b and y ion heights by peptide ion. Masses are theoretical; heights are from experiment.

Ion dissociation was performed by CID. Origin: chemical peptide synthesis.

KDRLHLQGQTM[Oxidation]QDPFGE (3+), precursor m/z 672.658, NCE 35
205.082: 4.0 = y2 | 244.129: 1.0 = b2 | 325.690: 2.0 = b5++ | 352.150: 1.0 = y3 | 382.232: 4.0 = b6++ | 446.262: 6.0 = b7++ |
449.203: 23.0 = y4 | 513.314: 2.0 = b4 | 538.802: 4.0 = b9++ | 564.230: 11.0 = y5 | 589.325: 6.0 = b10++ | 650.373: 2.0 = b5 |
662.843: 9.0 = b11++ | 726.872: 8.0 = b12++ | 752.330: 8.0 = y13++ | 763.457: 2.0 = b6 | 784.386: 100.0 = b13++ | 808.872: 5.0 = y14++ |
832.912: 6.0 = b14++ | 839.324: 1.0 = y7 | 886.923: 2.0 = y15++ | 906.446: 84.0 = b15++ | 934.957: 37.0 = b16++ | 940.372: 3.0 = y8 |
944.436: 5.0 = y16++ | 1068.430: 2.0 = y9 | 1125.452: 2.0 = y10 | 1253.510: 1.0 = y11

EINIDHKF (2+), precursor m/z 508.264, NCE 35
166.086: 12.0 = y1 | 243.134: 13.0 = b2 | 294.181: 28.0 = y2 | 330.179: 3.0 = y5++ | 357.177: 18.0 = b3 | 361.677: 4.0 = b6++ |
387.201: 43.0 = y6++ | 425.725: 37.0 = b7++ | 431.240: 61.0 = y3 | 443.743: 39.0 = y7++ | 470.261: 19.0 = b4 | 546.267: 65.0 = y4 |
585.288: 18.0 = b5 | 659.351: 30.0 = y5 | 722.347: 18.0 = b6 | 773.394: 100.0 = y6 | 850.442: 13.0 = b7 | 886.478: 5.0 = y7

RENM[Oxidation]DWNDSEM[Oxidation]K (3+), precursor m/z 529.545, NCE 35
274.118: 7.0 = b4++ | 286.151: 3.0 = b2 | 294.148: 5.0 = y2 | 313.129: 2.0 = y5++ | 331.632: 11.0 = b5++ | 370.150: 14.0 = y6++ |
400.194: 7.0 = b3 | 423.191: 12.0 = y3 | 424.671: 100.0 = b6++ | 463.190: 15.0 = y7++ | 481.693: 26.0 = b7++ | 510.223: 26.0 = y4 |
520.703: 12.0 = y8++ | 539.206: 11.0 = b8++ | 547.229: 13.0 = b4 | 582.722: 4.0 = b9++ | 594.221: 2.0 = y9++ | 625.250: 51.0 = y5 |
647.244: 5.0 = b10++ | 651.242: 1.0 = y10++ | 662.256: 39.0 = b5 | 720.761: 10.0 = b11++ | 739.293: 85.0 = y6 | 848.336: 12.0 = b6 |
925.372: 5.0 = y7 | 962.378: 2.0 = b7 | 1040.399: 2.0 = y8

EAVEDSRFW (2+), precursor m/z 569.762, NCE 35
201.087: 13.7 = b2 | 205.097: 33.3 = y1 | 300.155: 9.8 = b3 | 352.166: 56.9 = y2 | 355.666: 2.0 = y5++ | 394.183: 3.9 = b7++ |
420.188: 15.7 = y6++ | 429.198: 19.6 = b4 | 467.717: 9.8 = b8++ | 469.722: 68.6 = y7++ | 505.241: 13.7 = y8++ | 508.267: 33.3 = y3 |
544.225: 23.5 = b5 | 595.299: 49.0 = y4 | 631.257: 11.8 = b6 | 710.326: 100.0 = y5 | 787.358: 17.7 = b7 | 839.368: 86.3 = y6 |
934.427: 31.4 = b8 | 938.437: 25.5 = y7

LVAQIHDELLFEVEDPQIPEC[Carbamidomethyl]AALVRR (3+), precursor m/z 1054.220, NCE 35
536.290: 4.0 = y9++ | 662.398: 1.0 = b6 | 705.388: 100.0 = y12++ | 777.425: 2.0 = b7 | 827.422: 1.0 = y14++ | 876.957: 2.0 = y15++ |
906.468: 2.0 = b8 | 924.973: 2.0 = b16++ | 941.478: 2.0 = y16++ | 1015.012: 5.0 = y17++ | 1019.552: 4.0 = b9 | 1045.544: 3.0 = b18++ |
1071.573: 4.0 = y9 | 1132.636: 2.0 = b10 | 1250.131: 9.0 = y21++ | 1279.704: 2.0 = b11 | 1318.661: 23.0 = y22++ | 1375.203: 8.0 = y23++ |
1408.747: 1.0 = b12 | 1409.768: 8.0 = y12 | 1439.232: 3.0 = y24++ | 1474.750: 3.0 = y25++ | 1507.816: 2.0 = b13 | 1751.885: 14.0 = b15 |
1752.906: 17.0 = y15

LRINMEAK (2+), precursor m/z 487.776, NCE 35
147.113: 8.0 = y1 | 218.150: 38.0 = y2 | 249.163: 8.0 = b4++ | 270.192: 2.0 = b2 | 314.684: 2.0 = b5++ | 347.193: 9.0 = y3 |
353.184: 12.0 = y6++ | 379.205: 2.0 = b6++ | 383.277: 4.0 = b3 | 414.723: 1.0 = b7++ | 431.234: 6.0 = y7++ | 478.233: 14.0 = y4 |
497.319: 3.0 = b4 | 592.276: 27.0 = y5 | 628.360: 9.0 = b5 | 705.360: 6.0 = y6 | 757.403: 100.0 = b6 | 828.440: 33.0 = b7

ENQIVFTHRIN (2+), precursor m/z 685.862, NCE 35
244.093: 3.0 = b2 | 246.145: 2.0 = y2 | 372.151: 16.0 = b3 | 402.246: 14.0 = y3 | 443.748: 3.0 = y7++ | 485.235: 16.0 = b4 |
500.290: 4.0 = y8++ | 539.305: 30.0 = y4 | 563.294: 44.0 = b9++ | 564.320: 13.0 = y9++ | 584.304: 13.0 = b5 | 619.836: 42.0 = b10++ |
621.341: 17.0 = y10++ | 640.353: 46.0 = y5 | 731.372: 4.0 = b6 | 787.421: 100.0 = y6 | 832.420: 4.0 = b7 | 886.489: 80.0 = y7 |
969.479: 8.0 = b8 | 999.573: 21.0 = y8 | 1125.580: 5.0 = b9 | 1127.632: 3.0 = y9

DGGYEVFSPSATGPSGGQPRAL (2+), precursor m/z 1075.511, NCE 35
393.140: 2.0 = b4 | 456.293: 27.0 = y4 | 522.183: 5.0 = b5 | 584.352: 4.0 = y5 | 621.251: 17.0 = b6 | 641.373: 6.0 = y6 |
648.339: 3.0 = y14++ | 691.855: 3.0 = y15++ | 698.394: 11.0 = y7 | 768.320: 25.0 = b7 | 814.923: 4.0 = y17++ | 855.352: 37.0 = b8 |
879.444: 7.0 = y18++ | 882.479: 17.0 = y9 | 939.501: 44.0 = y10 | 952.405: 4.0 = b9 | 960.976: 4.0 = y19++ | 974.445: 7.0 = b20++ |
989.487: 4.0 = y20++ | 1009.964: 17.0 = b21++ | 1017.998: 17.0 = y21++ | 1039.437: 7.0 = b10 | 1040.548: 31.0 = y11 | 1110.474: 9.0 = b11 |
1111.585: 15.0 = y12 | 1198.617: 6.0 = y13 | 1211.521: 17.0 = b12 | 1268.543: 5.0 = b13 | 1295.670: 100.0 = y14 | 1365.596: 4.0 = b14 |
1382.702: 83.0 = y15 | 1452.628: 4.0 = b15 | 1509.649: 1.0 = b16 | 1529.771: 34.0 = y16 | 1566.671: 2.0 = b17 | 1628.839: 7.0 = y17 |
1694.729: 16.0 = b18 | 1757.882: 1.0 = y18